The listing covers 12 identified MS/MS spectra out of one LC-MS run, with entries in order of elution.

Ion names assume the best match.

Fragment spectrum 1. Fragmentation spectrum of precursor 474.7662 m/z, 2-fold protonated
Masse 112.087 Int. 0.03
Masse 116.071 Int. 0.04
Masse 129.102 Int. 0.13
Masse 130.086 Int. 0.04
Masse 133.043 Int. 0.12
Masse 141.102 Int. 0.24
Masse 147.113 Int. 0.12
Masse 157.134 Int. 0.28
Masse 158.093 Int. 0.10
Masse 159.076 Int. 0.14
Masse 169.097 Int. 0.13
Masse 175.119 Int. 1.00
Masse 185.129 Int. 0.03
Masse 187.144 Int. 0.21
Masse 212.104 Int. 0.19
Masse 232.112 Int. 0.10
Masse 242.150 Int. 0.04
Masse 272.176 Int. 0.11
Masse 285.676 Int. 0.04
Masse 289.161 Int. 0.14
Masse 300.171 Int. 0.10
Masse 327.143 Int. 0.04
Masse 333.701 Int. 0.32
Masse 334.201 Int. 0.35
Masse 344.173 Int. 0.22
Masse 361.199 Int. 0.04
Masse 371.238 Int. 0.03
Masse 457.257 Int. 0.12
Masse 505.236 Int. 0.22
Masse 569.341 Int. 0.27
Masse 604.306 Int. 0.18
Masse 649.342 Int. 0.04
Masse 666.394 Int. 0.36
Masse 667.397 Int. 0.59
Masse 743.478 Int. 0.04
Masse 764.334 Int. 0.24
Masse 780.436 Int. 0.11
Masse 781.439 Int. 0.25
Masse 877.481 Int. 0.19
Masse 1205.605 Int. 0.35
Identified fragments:
  175.119 y1 +R
  371.238 y3 +PV
  569.341 y5 +PT
  666.394 y6 +P
  333.701 y6++
  780.436 y7 +N
  877.481 y8 +P
  169.097 b2 +AP
  158.093 y1-NH3
  141.102 a2
  112.087 imm(R-NH3)
Interpretation: APNPPTPVR
Chance of being right: 99%
Also possible: none close
Mods: none
Elemental formula: C42H69N13O12
Further peaks fit a co-eluting peptide: AIC(+57.02)VTDGGR/2 at m/z 474.73, with b2 185.129, y3 289.161, y5 505.236, y6 604.306, y7 764.334

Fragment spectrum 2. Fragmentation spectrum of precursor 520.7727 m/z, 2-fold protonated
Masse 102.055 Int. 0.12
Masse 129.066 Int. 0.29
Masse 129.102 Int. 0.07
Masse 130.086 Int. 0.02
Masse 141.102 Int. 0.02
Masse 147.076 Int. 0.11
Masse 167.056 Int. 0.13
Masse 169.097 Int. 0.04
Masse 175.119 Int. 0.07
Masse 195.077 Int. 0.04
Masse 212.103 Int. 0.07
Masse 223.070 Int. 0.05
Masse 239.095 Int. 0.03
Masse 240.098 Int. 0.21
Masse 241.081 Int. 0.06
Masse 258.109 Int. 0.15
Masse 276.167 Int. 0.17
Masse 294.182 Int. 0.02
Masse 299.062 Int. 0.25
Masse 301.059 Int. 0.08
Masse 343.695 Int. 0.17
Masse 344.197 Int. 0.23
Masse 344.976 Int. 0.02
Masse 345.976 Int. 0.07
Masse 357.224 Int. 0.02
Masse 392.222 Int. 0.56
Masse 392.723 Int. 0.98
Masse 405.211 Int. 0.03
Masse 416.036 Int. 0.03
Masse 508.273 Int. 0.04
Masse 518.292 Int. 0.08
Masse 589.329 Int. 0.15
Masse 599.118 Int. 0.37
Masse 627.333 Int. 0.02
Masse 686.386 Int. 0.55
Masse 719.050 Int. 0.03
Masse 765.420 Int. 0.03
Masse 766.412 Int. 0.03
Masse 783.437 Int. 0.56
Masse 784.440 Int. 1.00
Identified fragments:
  175.119 y1 +R
  276.167 y2 +T
  405.211 y3 +E
  518.292 y4 +L
  589.329 y5 +A
  686.386 y6 +P
  343.695 y6++
  783.437 y7 +P
  392.222 y7++
  258.109 b2 +EQ
  765.420 y7-H2O
  766.412 y7-NH3
  240.098 b2-H2O
  241.081 b2-NH3
  102.055 a1
  141.102 PA-CO internal
  169.097 PA internal
  508.273 PPALE internal
Interpretation: EQPPALETR
Chance of being right: 99%
Also possible: none close
Mods: none
Elemental formula: C44H73N13O16

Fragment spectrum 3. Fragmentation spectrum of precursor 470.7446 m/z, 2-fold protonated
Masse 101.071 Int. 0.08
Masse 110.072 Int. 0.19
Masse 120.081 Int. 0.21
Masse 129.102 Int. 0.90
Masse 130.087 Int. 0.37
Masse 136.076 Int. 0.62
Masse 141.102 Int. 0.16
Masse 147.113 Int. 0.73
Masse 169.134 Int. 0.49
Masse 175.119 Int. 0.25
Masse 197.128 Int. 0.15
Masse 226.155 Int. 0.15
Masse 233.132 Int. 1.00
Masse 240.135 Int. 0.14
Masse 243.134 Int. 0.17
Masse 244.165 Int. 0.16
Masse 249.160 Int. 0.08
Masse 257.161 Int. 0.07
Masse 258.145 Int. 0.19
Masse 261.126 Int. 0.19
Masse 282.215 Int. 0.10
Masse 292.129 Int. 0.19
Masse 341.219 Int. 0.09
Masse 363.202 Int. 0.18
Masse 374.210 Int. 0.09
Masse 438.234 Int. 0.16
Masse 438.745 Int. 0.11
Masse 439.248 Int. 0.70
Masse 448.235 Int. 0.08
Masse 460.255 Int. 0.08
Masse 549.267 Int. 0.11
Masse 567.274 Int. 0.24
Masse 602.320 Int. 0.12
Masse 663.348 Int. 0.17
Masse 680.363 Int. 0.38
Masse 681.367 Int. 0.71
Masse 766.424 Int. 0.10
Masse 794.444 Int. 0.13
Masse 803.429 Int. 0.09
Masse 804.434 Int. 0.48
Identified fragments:
  147.113 y1 +K
  438.234 y3 +YQ
  567.274 y4 +E
  680.363 y5 +I
  261.126 b2 +M(+15.99)L
  374.210 b3 +I
  129.102 y1-H2O
  130.087 y1-NH3
  257.161 y2-H2O
  258.145 y2-NH3
  549.267 y4-H2O
  197.128 b2-CH4SO
  602.320 b5-CH4SO
  233.132 a2
  438.745 precursor-CH4SO++
  243.134 IE internal
  292.129 YQ internal
  101.071 imm(Q)
  136.076 imm(Y)
Interpretation: M(+15.99)LIEYQK
Chance of being right: 99%
Also possible: none close
Mods: oxidation on M1
Elemental formula: C42H69N9O13S

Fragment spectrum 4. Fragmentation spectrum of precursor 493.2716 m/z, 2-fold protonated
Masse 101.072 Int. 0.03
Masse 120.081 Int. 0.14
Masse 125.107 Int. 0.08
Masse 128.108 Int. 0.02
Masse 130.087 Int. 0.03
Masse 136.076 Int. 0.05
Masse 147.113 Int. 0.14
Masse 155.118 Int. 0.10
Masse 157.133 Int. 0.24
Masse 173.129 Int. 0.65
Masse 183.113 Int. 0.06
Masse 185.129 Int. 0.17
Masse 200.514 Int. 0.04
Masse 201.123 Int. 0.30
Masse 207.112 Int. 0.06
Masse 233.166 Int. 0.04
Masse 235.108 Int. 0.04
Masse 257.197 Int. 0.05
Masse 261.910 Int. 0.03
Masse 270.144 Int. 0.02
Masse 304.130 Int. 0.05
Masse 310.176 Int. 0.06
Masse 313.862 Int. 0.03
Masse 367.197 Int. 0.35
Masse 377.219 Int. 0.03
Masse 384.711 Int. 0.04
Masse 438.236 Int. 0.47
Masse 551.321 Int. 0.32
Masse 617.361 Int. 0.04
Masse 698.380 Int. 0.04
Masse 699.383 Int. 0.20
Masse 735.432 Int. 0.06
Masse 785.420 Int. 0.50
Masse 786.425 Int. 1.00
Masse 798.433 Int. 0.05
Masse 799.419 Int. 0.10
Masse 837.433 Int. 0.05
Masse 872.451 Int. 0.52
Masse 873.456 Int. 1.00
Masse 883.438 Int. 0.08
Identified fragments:
  147.113 y1 +K
  310.176 y2 +Y
  367.197 y3 +G
  438.236 y4 +A
  551.321 y5 +I
  698.380 y6 +F
  785.420 y7 +S
  872.451 y8 +S
  201.123 b2 +LS
  130.087 y1-NH3
  183.113 b2-H2O
  270.144 b3-H2O
  173.129 a2
  157.133 IA-CO internal
  185.129 IA internal
  207.112 SF-CO internal
  235.108 SF internal
  120.081 imm(F)
  136.076 imm(Y)
Interpretation: LSSFIAGYK
Chance of being right: 99%
Also possible: none close
Mods: none
Elemental formula: C47H72N10O13

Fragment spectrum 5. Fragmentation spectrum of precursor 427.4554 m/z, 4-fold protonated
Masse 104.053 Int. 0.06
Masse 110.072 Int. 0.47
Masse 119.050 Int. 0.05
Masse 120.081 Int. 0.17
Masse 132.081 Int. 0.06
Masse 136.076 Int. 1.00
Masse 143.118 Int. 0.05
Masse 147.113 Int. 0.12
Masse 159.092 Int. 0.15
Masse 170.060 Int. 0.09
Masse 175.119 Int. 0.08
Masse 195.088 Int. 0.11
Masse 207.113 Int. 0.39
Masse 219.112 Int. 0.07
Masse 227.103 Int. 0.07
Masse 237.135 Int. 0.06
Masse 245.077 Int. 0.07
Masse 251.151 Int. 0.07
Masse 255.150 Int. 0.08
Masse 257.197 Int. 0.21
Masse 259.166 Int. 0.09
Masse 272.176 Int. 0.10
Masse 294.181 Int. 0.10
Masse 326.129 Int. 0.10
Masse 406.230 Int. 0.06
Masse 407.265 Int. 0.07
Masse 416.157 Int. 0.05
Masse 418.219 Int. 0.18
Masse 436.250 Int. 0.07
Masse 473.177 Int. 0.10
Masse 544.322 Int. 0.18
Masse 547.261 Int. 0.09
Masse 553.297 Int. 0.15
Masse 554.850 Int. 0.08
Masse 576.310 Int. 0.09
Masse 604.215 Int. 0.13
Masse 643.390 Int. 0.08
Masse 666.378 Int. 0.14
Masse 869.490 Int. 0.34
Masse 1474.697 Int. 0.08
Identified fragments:
  147.113 y1 +K
  294.181 y2 +F
  407.265 y3 +I
  544.322 y4 +H
  643.390 y5 +V
  869.490 y7 +PE
  207.113 a2
  195.088 GH internal
  227.103 PE internal
  237.135 VH internal
  251.151 HI internal
  326.129 MGH internal
  416.157 HYD internal
  473.177 GHYD internal
  576.310 PEVHI internal
  104.053 imm(M)
  110.072 imm(H)
  120.081 imm(F)
  136.076 imm(Y)
Interpretation: AYMGHYDPEVHIFK
Chance of being right: 90%
Also possible: none close
Mods: none
Elemental formula: C80H111N19O21S

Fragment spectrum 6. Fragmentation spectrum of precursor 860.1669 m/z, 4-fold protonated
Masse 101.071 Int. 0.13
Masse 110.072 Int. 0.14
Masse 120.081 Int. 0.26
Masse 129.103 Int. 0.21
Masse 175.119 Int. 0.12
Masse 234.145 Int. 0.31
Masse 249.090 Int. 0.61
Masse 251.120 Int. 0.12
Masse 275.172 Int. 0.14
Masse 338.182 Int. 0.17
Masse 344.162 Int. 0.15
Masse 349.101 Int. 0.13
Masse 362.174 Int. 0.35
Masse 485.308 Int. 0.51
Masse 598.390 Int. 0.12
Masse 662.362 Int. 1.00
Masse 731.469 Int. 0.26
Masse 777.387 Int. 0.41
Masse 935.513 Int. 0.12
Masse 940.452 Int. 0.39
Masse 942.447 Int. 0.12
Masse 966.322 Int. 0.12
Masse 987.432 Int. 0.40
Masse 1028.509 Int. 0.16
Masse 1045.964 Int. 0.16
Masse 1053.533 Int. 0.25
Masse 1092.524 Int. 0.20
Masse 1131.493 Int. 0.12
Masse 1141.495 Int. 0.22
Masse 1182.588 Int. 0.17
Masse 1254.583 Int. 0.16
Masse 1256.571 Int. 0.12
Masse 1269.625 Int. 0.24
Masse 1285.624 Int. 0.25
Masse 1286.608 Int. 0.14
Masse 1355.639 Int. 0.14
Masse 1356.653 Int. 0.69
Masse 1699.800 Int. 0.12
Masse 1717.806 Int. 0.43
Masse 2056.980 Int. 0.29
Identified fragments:
  275.172 y3 +AGK
  485.308 y5 +PI
  598.390 y6 +I
  1285.624 y13
  1028.509 y20++
  1092.524 y21++ +Q
  987.432 b8
  1141.495 b10 +PG
  1254.583 b11 +L
  1717.806 b15
  129.103 y1-H2O
  1699.800 b15-H2O
  251.120 a2
  101.071 imm(Q)
  110.072 imm(H)
  120.081 imm(F)
Interpretation: FMEVHTNQPGLQFSTANHLPSEDGSDIPIAGK
Chance of being right: 90%
Also possible: none close
Mods: none
Elemental formula: C150H229N41O50S
Further peaks fit a co-eluting peptide: M(+15.99)TISSQLYDPLNYR/2 at m/z 858.92, with y1 175.119, b2 249.090, y2 338.182, b3 362.174, y5 662.362, y6 777.387, y7 940.452, y8 1053.533

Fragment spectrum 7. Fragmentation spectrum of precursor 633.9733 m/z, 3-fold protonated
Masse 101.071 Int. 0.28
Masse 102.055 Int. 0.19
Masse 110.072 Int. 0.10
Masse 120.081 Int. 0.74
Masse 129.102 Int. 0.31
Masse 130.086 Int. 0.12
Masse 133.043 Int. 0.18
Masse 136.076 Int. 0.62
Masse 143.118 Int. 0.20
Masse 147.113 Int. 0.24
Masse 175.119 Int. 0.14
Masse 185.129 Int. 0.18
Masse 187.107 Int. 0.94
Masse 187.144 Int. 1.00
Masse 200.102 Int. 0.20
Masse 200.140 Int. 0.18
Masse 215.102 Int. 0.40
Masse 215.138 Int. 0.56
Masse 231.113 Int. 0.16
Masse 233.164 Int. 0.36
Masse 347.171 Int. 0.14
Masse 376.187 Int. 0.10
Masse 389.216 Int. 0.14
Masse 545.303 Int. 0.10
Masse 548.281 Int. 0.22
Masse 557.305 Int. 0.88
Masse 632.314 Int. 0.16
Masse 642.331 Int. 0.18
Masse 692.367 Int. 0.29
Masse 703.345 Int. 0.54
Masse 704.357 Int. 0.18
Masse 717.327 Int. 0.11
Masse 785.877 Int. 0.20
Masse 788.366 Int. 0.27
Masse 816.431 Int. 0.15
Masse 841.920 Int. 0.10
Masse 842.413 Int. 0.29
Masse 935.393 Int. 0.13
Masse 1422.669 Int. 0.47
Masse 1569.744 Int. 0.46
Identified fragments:
  147.113 y1 +K
  389.216 y3 +NQ
  557.305 y5 +PA
  717.327 y6 +C(+57.02)
  788.366 y7 +A
  935.393 y8 +M(+15.99)
  215.138 b2 +TL
  129.102 y1-H2O
  130.086 y1-NH3
  1422.669 b12-H2O
  187.144 a2
  185.129 LA internal
  200.102 AQ internal
  347.171 AQF internal
  101.071 imm(Q)
  120.081 imm(F)
  133.043 imm(C(cam))
  136.076 imm(Y)
Interpretation: TLAQFLYQM(+15.99)AC(+57.02)PANQK
Chance of being right: 90%
Also possible: none close
Mods: oxidation on M9 and carbamidomethylation on C11
Elemental formula: C83H130N22O25S2

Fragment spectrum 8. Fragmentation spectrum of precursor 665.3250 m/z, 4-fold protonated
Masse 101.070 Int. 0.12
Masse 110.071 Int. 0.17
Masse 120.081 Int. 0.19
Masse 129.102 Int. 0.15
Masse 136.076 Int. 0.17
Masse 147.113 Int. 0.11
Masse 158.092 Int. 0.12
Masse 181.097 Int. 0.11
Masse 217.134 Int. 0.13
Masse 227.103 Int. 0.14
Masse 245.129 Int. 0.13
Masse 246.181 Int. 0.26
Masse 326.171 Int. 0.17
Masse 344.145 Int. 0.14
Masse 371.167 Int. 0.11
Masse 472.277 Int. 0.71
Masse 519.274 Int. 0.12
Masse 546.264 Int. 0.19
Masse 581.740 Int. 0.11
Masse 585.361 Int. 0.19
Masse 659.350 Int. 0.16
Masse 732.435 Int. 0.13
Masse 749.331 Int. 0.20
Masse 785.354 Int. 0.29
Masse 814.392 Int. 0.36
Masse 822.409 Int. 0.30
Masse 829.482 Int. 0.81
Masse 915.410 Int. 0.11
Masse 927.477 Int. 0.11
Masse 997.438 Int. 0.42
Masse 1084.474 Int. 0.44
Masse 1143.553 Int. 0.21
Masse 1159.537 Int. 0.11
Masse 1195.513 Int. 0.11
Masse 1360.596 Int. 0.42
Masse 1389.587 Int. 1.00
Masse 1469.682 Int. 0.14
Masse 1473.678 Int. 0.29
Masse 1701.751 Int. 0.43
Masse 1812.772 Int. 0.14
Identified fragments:
  147.113 y1 +K
  246.181 y2 +V
  472.277 y4 +PE
  585.361 y5 +L
  732.435 y6 +F
  829.482 y7 +P
  344.145 b3 +DDL
  581.740 b9++
  1701.751 b14
  915.410 b15++ +Q
  129.102 y1-H2O
  785.354 b13-H2O++
  1812.772 b15-NH3
  217.134 PF-CO internal
  227.103 PE internal
  245.129 PF internal
  326.171 PEV internal
  101.070 imm(Q)
  110.071 imm(H)
  120.081 imm(F)
Interpretation: DDLMEHFHHINPTNQPFLPEVK
Chance of being right: 90%
Also possible: none close
Mods: none
Elemental formula: C120H176N32O35S

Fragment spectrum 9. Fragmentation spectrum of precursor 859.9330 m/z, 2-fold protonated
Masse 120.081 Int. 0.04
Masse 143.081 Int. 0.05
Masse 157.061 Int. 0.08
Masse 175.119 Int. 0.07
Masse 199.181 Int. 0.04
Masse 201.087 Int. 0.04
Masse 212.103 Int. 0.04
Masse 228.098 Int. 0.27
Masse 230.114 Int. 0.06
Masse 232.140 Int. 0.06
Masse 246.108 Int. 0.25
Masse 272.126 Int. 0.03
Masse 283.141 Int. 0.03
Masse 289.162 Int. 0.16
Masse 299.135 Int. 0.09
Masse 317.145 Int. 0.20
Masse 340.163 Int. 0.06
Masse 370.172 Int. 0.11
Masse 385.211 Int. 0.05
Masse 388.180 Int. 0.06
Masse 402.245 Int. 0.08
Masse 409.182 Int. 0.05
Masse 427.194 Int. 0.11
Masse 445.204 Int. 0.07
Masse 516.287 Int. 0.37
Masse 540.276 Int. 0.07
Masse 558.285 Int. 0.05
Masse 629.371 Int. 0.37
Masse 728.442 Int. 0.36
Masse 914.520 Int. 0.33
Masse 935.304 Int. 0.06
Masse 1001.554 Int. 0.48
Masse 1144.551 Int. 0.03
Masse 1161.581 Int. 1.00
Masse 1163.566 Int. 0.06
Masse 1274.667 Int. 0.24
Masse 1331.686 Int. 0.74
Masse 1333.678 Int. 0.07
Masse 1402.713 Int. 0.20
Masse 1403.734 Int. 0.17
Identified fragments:
  175.119 y1 +R
  289.162 y2 +N
  402.245 y3 +I
  516.287 y4 +N
  629.371 y5 +I
  728.442 y6 +V
  914.520 y7 +W
  1001.554 y8 +S
  1161.581 y9 +C(+57.02)
  1274.667 y10 +L
  1331.686 y11 +G
  1402.713 y12 +A
  246.108 b3 +SSA
  317.145 b4 +A
  388.180 b5 +A
  445.204 b6 +G
  558.285 b7 +L
  1144.551 y9-NH3
  157.061 b2-H2O
  228.098 b3-H2O
  299.135 b4-H2O
  370.172 b5-H2O
  427.194 b6-H2O
  540.276 b7-H2O
  143.081 AA internal
  212.103 SAA-H2O internal
  230.114 SAA internal
Interpretation: SSAAAGLC(+57.02)SWVININR
Chance of being right: 99%
Also possible: none close
Mods: carbamidomethylation on C8
Elemental formula: C73H119N23O23S

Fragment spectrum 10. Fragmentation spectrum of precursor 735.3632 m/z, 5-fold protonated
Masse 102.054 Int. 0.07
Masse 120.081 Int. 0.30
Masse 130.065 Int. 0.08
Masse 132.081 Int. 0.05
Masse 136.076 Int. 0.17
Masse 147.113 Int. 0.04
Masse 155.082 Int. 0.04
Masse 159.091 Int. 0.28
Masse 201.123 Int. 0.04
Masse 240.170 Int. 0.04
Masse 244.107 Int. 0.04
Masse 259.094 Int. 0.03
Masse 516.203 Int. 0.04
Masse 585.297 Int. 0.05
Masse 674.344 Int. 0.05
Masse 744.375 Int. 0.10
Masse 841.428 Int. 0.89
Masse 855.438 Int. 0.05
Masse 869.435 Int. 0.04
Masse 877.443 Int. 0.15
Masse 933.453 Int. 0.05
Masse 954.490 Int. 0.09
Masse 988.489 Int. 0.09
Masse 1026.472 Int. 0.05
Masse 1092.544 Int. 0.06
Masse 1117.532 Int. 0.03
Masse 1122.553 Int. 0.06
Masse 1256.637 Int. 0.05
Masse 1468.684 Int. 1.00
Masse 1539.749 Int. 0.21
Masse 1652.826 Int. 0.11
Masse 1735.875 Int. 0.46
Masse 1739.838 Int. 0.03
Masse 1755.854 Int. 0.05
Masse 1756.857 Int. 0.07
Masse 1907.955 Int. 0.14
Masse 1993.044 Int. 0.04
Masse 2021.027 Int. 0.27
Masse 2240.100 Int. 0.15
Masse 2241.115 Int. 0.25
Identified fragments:
  147.113 y1 +K
  744.375 y6
  841.428 y7 +P
  988.489 y8 +F
  1117.532 y9 +E
  516.203 b4
  1256.637 b11
  1539.749 b14 +GPE
  1652.826 b15 +L
  877.443 b16++ +T
  585.297 b16+++
  1907.955 b18 +PG
  954.490 b18++
  2021.027 b19 +I
  674.344 b19+++
  1092.544 b20++ +Y
  2241.115 b21 +G
  1735.875 b16-H2O
  1993.044 a19
  155.082 GP internal
  244.107 GW internal
  102.054 imm(E)
  120.081 imm(F)
  136.076 imm(Y)
  159.091 imm(W)
Interpretation: DREDKPPPAHIGPELTPGIYGWEEFPPEELEK
Chance of being right: 90%
Also possible: none close
Mods: none
Elemental formula: C168H246N40O53

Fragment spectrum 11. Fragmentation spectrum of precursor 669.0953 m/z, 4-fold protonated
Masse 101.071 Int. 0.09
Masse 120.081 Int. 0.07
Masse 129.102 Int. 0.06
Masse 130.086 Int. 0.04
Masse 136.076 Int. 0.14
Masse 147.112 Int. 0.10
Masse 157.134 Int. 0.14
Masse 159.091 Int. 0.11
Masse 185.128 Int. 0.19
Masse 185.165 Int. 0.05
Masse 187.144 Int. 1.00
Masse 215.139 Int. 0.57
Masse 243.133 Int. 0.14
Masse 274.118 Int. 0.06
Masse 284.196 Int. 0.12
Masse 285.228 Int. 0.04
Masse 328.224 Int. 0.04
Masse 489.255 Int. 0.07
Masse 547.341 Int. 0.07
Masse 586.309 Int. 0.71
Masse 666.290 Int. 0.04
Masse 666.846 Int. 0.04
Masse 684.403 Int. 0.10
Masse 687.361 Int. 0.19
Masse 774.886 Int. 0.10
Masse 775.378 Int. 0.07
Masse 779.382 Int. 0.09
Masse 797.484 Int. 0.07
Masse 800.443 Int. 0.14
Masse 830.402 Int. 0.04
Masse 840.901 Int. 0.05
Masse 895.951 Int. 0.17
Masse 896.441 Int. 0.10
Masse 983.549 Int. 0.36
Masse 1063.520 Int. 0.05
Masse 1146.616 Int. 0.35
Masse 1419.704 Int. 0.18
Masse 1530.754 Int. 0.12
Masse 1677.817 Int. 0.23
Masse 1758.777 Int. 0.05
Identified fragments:
  489.255 y4
  586.309 y5 +P
  687.361 y6 +T
  800.443 y7 +L
  830.402 y23+++
  185.128 b2 +AL
  284.196 b3 +V
  157.134 a2
  136.076 imm(Y)
  159.091 imm(W)
Interpretation: ALVIGVYADEEDKNDAGILTPAGWR
Chance of being right: 90%
Also possible: none close
Mods: none
Elemental formula: C119H185N31O39
Further peaks fit a co-eluting peptide: TLLEESWYGEIHSSLLK/3 at m/z 669.01, with y1 147.112, b2 215.139, b3 328.224, y5 547.341, y6 684.403, y7 797.484, y9 983.549, y10 1146.616, y14 1677.817

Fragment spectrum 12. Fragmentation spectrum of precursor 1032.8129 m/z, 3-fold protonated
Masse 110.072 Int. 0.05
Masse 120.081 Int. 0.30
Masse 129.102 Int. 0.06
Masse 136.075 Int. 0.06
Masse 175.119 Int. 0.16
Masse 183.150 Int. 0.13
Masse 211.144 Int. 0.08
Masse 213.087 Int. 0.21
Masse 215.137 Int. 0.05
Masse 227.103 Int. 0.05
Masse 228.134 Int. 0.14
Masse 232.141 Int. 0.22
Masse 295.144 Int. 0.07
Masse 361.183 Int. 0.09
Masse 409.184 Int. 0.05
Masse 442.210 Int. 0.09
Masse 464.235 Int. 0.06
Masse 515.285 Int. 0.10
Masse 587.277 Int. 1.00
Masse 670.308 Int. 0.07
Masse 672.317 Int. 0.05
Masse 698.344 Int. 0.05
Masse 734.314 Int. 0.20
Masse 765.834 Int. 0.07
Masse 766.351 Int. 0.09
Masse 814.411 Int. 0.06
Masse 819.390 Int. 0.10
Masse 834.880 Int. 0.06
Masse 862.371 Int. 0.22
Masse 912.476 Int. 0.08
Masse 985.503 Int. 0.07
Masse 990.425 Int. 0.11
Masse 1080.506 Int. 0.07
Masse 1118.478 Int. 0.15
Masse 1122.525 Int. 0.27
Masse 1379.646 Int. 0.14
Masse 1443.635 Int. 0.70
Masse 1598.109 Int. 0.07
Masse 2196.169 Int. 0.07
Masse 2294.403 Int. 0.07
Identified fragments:
  175.119 y1 +R
  232.141 y2 +G
  361.183 y3 +E
  587.277 y5 +PE
  734.314 y6 +M(+15.99)
  862.371 y7 +Q
  990.425 y8 +Q
  1118.478 y9 +Q
  1443.635 y12 +PDI
  765.834 y13++ +S
  228.134 b2 +VQ
  1122.525 b9
  1379.646 y12-CH4SO
  183.150 PI-CO internal
  211.144 PI internal
  213.087 PD internal
  227.103 EP internal
  120.081 imm(F)
  136.075 imm(Y)
Interpretation: VQATWMYLEPIFSSPDIQQQM(+15.99)PEEGR
Chance of being right: 90%
Also possible: none close
Mods: oxidation on M21
Elemental formula: C137H206N34O44S2

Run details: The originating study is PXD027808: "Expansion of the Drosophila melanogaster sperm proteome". The origin of the sample is Drosophila melanogaster. Experimental condition: strain: w1118; material: sperm from seminal vesicles; time: 7 days old; medium: cornmeal medium. Peptides were generated by digestion with trypsin. Spectra from Q Exactive.